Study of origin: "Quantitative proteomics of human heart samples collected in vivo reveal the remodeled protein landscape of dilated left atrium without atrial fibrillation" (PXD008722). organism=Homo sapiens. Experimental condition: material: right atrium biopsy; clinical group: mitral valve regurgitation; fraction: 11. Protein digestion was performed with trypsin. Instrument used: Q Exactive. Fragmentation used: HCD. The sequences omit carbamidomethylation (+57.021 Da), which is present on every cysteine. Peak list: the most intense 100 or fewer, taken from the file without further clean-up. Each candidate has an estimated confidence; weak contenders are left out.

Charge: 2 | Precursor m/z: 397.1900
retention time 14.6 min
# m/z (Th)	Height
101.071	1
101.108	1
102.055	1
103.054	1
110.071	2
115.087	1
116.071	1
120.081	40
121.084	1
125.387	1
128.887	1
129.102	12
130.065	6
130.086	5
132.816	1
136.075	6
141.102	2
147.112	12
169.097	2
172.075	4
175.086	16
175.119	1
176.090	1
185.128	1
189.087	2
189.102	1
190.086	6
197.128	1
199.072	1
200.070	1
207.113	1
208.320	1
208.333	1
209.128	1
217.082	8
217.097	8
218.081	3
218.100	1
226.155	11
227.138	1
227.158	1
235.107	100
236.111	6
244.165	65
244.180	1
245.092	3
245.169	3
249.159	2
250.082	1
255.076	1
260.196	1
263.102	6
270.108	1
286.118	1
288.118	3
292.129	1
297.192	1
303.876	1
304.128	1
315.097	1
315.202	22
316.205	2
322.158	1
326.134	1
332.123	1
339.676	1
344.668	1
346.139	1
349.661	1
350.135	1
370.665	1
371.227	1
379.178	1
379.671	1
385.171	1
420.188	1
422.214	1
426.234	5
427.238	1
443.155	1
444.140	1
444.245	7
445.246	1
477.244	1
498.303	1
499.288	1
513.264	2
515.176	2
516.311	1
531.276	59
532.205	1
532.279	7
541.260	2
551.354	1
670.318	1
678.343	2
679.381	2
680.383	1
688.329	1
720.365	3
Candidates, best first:
#1 DFSEAPK 99%
Precursor error: +0.1 ppm
Explained intensity: 80%
Bond coverage: 6 of 6
Organism: Homo sapiens
Fragment ions: 101.108 immonium K | 102.055 immonium E | 120.081 immonium F | 121.084 immonium F 13C | 129.102 y1-H2O | 130.086 y1-NH3 | 141.102 internal AP-CO | 147.112 y1 | 169.097 internal AP | 189.087 internal SE-CO | 199.072 internal SE-H2O | 217.082 internal SE | 226.155 y2-H2O | 227.138 y2-NH3 | 227.158 y2-H2O 13C | 235.107 a2 | 236.111 a2 13C | 244.165 y2 | 245.092 b2-H2O | 245.169 y2 13C | 263.102 b2 | 270.108 internal SEA-H2O | 288.118 internal SEA | 297.192 y3-H2O | 315.202 y3 | 316.205 y3 13C | 332.123 b3-H2O | 339.676 y6++ | 350.135 b3 | 385.171 internal SEAP | 426.234 y4-H2O | 427.238 y4-H2O 13C | 444.245 y4 | 445.246 y4 13C | 513.264 y5-H2O | 531.276 y5 | 532.205 b5-H2O | 532.279 y5 13C | 678.343 y6